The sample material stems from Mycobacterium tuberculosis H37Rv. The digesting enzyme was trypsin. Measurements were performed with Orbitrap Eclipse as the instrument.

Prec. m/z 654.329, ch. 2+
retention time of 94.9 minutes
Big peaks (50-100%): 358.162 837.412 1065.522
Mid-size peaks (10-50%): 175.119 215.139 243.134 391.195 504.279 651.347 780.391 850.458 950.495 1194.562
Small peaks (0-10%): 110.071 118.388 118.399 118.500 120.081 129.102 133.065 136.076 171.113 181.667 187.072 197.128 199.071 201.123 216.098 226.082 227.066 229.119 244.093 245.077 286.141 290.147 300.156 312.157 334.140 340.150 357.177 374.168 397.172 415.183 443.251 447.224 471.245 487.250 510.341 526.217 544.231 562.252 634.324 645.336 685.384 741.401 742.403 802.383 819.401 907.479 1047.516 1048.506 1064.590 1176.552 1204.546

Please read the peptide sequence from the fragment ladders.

Neutral precursor mass: 1306.643 Da, from m/z 654.329 at charge 2+.

Stepping through the y ions from the C-terminus, beginning from water plus a proton (19.018):
y1 175.119: +156.101 = R
y2 290.147: +115.028 = D
y3 391.195: +101.048 = T
y4 504.279: +113.084 = L/I
y5 651.347: +147.068 = F
y6 780.391: +129.044 = E
y7 837.412: +57.021 = G
y8 950.495: +113.083 = L/I
y9 1065.522: +115.027 = D
y10 1194.562: +129.040 = E
Last y ion to whole peptide (MH+): 113.09 = L/I

b-ion ladder, read starting at the N-terminus, from a single proton (1.007):
b2 243.134: +242.127 = a gap that may be E + L/I, or K + N (this step gives no order)
b3 358.162: +115.028 = D
b4 471.245: +113.083 = L/I

The matched peptide reads IEDLGEFLTDR and has a calculated mass of 1306.640 Da. The ladders do not distinguish L from I.

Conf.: very high
Ion assignments: 1065.52 -> y9 | 837.41 -> y7 | 358.16 -> b3 | 215.14 -> a2 | 950.50 -> y8 | 651.35 -> y5 | 1194.56 -> y10 | 243.13 -> b2 | 175.12 -> y1 | 780.39 -> y6 | 504.28 -> y4 | 391.20 -> y3 | 1176.55 -> y10-H2O | 201.12 -> int. DL-CO | 245.08 -> int. ED | 443.25 -> a4 | 415.18 -> int. EDLG | 120.08 -> F immonium | 819.40 -> y7-H2O | 1048.51 -> y9-NH3 | 340.15 -> b3-H2O | 290.15 -> y2 | 1047.52 -> y9-H2O | 227.07 -> int. ED-H2O | 300.16 -> int. LGE | 187.07 -> int. GE | 229.12 -> int. DL | 334.14 -> int. GEF | 286.14 -> int. DLG | 374.17 -> y3-NH3 | 171.11 -> int. LG | 447.22 -> int. LGEF | 487.25 -> y4-NH3 | 471.25 -> b4 | 634.32 -> y5-NH3